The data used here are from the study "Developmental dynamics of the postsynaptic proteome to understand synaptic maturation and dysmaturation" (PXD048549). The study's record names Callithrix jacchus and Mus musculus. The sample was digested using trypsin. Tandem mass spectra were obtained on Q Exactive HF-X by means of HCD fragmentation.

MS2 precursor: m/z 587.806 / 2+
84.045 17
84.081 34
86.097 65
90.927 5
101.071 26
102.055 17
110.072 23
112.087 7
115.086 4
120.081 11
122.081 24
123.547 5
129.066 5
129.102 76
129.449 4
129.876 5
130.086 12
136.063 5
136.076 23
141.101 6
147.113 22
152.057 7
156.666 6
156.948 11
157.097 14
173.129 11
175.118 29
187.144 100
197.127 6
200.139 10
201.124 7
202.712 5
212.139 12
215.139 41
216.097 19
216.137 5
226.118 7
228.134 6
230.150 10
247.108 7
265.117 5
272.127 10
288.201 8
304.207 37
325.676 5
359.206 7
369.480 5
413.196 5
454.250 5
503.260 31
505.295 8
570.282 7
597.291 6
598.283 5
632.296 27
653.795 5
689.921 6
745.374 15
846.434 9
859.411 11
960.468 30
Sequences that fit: {"TITNLEGSPSR": "99%"}
Theoretical neutral mass: 1173.5990 Da | Share of listed intensity explained: 43% | Backbone bonds with an ion: 7 of 10 | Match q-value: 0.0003 | Organism: Callithrix jacchus | Order not shown by the fragments: T1-I2, G7-S8, P9-S10
Ion assignments:
84.045 17 imm. E-H2O
84.081 34 ?
86.097 65 imm. L/I
90.927 5 ?
101.071 26 ?
102.055 17 imm. E
110.072 23 ?
112.087 7 imm. R-NH3
115.086 4 ?
120.081 11 ?
122.081 24 ?
123.547 5 ?
129.066 5 ?
129.102 76 ?
129.449 4 ?
129.876 5 ?
130.086 12 ?
136.063 5 ?
136.076 23 ?
141.101 6 ?
147.113 22 ?
152.057 7 ?
156.666 6 ?
156.948 11 ?
157.097 14 ?
173.129 11 ?
175.118 29 y1
187.144 100 a2
197.127 6 b2-H2O
200.139 10 ?
201.124 7 ?
202.712 5 ?
212.139 12 ?
215.139 41 b2
216.097 19 ?
216.137 5 ?
226.118 7 ?
228.134 6 ?
230.150 10 ?
247.108 7 ?
265.117 5 ?
272.127 10 ?
288.201 8 ?
304.207 37 ?
325.676 5 ?
359.206 7 y3
369.480 5 ?
413.196 5 b4-NH3
454.250 5 ?
503.260 31 y5
505.295 8 ?
570.282 7 ?
597.291 6 ?
598.283 5 ?
632.296 27 y6
653.795 5 ?
689.921 6 ?
745.374 15 y7
846.434 9 ?
859.411 11 y8
960.468 30 y9